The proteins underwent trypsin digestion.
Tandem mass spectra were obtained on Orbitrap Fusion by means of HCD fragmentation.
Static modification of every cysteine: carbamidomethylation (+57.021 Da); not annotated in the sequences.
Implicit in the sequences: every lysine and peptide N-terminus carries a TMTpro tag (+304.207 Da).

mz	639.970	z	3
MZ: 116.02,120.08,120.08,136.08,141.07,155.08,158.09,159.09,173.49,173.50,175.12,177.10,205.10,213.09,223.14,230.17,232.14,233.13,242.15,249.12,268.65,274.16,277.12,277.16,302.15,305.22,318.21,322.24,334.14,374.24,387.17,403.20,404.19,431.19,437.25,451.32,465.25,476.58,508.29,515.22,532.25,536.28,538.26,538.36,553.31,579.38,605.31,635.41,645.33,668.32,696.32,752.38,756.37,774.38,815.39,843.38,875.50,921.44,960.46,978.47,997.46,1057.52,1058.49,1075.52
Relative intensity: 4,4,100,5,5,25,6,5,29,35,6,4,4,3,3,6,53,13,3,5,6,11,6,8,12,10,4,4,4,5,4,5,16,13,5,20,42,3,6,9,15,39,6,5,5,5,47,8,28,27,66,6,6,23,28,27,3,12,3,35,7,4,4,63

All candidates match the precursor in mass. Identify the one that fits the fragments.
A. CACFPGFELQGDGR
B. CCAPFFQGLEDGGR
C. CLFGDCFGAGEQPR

The answer is CACFPGFELQGDGR, option A. The counts of b and y ions that match are 15 for A, 6 for B and 2 for C.

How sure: 99%
Peak identities: 120.08 = imm F; 696.32 = b3; 1075.52 = y10; 232.14 = y2; 465.25 = b1; 536.28 = b2; 978.47 = y9; 815.39 = a4; 645.33 = y6; 843.38 = b4; 668.32 = a3; 155.08 = int PG; 774.38 = y7; 404.19 = y4; 532.25 = y5; 431.19 = int PGFE; 302.15 = int FPG; 921.44 = y8; 305.22 = whole tag; 515.22 = y5-17; 997.46 = b6; 175.12 = y1; 508.29 = a2; 538.26 = y10(2+); 277.12 = int FE; 158.09 = y1-17; 756.37 = y7-18; 249.12 = int FE-28; 437.25 = a1; 205.10 = int GF; 387.17 = y4-17; 1058.49 = y10-17; 1057.52 = y10-18; 177.10 = int GF-28; 334.14 = int GFE; 960.46 = y9-18; 242.15 = int LQ